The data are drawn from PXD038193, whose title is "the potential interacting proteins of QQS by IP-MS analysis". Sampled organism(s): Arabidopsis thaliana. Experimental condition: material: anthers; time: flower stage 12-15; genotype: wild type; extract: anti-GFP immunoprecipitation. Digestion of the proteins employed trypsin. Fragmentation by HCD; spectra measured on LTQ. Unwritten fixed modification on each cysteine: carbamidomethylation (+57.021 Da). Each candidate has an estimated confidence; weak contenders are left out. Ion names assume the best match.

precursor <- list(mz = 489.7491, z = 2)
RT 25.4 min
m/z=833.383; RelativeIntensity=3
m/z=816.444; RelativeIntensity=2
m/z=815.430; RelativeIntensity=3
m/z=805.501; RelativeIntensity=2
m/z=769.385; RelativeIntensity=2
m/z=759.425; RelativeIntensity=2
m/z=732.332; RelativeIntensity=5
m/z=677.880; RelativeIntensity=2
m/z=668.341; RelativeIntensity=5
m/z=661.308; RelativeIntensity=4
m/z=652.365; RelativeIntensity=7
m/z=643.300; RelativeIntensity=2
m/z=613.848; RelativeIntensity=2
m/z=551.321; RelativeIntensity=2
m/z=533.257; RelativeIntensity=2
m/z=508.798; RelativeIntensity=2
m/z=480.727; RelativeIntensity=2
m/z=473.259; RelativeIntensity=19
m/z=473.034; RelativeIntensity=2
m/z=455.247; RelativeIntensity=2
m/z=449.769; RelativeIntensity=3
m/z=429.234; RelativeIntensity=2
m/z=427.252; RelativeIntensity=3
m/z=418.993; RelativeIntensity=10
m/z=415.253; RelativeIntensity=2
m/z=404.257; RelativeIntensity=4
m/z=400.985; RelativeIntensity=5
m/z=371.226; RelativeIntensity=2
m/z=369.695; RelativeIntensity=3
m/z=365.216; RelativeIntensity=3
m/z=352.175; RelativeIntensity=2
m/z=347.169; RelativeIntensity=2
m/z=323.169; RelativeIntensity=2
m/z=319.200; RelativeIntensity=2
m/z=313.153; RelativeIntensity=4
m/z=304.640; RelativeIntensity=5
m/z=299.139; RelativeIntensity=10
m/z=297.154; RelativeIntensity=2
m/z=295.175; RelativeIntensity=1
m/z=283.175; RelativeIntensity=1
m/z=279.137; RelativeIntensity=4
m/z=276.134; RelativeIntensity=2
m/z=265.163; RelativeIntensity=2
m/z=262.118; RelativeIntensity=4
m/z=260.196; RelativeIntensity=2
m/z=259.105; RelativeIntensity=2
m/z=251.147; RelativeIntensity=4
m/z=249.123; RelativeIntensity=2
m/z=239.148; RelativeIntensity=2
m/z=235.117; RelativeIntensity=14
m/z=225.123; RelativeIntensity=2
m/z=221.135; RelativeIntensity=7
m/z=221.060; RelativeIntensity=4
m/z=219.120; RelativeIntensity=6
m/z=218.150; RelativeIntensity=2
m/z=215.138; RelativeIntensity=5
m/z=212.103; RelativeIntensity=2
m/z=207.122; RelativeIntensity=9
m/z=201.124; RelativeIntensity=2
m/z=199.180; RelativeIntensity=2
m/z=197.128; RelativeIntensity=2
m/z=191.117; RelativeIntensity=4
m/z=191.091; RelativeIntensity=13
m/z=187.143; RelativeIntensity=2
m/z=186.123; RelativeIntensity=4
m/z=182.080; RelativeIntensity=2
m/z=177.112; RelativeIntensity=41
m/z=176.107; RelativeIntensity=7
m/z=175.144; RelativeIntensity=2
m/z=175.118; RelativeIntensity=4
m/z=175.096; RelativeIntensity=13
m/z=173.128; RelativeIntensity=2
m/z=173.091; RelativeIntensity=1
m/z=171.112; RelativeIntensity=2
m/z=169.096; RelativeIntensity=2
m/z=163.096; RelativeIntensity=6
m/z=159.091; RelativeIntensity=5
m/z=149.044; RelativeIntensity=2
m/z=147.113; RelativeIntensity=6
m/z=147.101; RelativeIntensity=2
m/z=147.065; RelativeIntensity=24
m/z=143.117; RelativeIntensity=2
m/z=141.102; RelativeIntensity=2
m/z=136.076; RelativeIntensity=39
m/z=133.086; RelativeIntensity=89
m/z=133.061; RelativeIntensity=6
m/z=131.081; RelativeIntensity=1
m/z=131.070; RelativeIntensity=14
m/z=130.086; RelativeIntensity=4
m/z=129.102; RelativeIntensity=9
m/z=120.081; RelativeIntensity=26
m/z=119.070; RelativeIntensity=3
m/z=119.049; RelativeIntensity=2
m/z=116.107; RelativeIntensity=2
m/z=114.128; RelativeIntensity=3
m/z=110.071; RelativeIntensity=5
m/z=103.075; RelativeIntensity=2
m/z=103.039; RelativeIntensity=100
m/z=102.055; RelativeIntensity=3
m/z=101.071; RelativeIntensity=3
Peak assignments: y1+ +K 147.113; y2+ +A 218.150; y3+ +F 365.216; y5+ +SV 551.321; y6+ +T 652.365; y7+ +Y 815.430; y1-H2O+ 129.102; y1-NH3+ 130.086; y2-NH3+ 201.124; a2+ 299.139; imm F 120.081; imm Y 136.076
Ranking: {"YYTSVFAK": 0.85}
Theoretical neutral mass: 977.4858 Da
Matched intensity: 17%
Backbone bonds with an ion: 6 of 7
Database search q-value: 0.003
Precursor neutral mass: 977.484 Da